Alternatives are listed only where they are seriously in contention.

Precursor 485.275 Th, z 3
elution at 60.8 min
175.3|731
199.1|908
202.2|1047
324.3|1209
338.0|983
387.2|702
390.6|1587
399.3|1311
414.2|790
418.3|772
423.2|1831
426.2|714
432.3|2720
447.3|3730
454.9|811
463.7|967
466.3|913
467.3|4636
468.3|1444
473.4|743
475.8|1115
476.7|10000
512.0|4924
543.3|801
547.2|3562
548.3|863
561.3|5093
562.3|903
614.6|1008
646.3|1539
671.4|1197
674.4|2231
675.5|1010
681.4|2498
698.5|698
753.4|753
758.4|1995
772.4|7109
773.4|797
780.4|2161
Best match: RLEPGQVLEGTVR (99%)
Modified residues: none | Molecular formula: C62H108N20O20 | Calculated mass: 1452.8049 Da | Share of listed intensity explained: 41% | Bond coverage: 6 of 12 | Protein's organism: Thermaerobacillus caldiproteolyticus | Precursor neutral mass: 1452.803 Da | Order not shown by the fragments: R1-E3, P4-Q6, G10-V12
Peak assignments:
175.3,y1
432.3,y4
561.3,y5
674.4,y6
338.0,y6++
387.2,y7++
399.3,b3
681.4,b6
780.4,b7
390.6,b7++
447.3,b8++
512.0,b9++
414.2,y4-H2O
543.3,y5-H2O
562.3,y5 isotope
675.5,y6 isotope

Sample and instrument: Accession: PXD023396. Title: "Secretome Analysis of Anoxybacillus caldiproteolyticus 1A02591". Derived from Thermaerobacillus caldiproteolyticus. Sample conditions: strain: 1A02591; material: culture supernatant (secretome); medium: casein medium (0.3% casein, 0.2% yeast extract, artificial seawater, pH 7.5); time: 12 h growth at 55°C; extract: TCA/acetone precipitated proteins, trypsin digest; genome: JAEILW000000000. Protease: trypsin. Fragmentation: CID; instrument: LTQ Orbitrap Elite. MS2 resolution: low (0.5 m/z tolerance).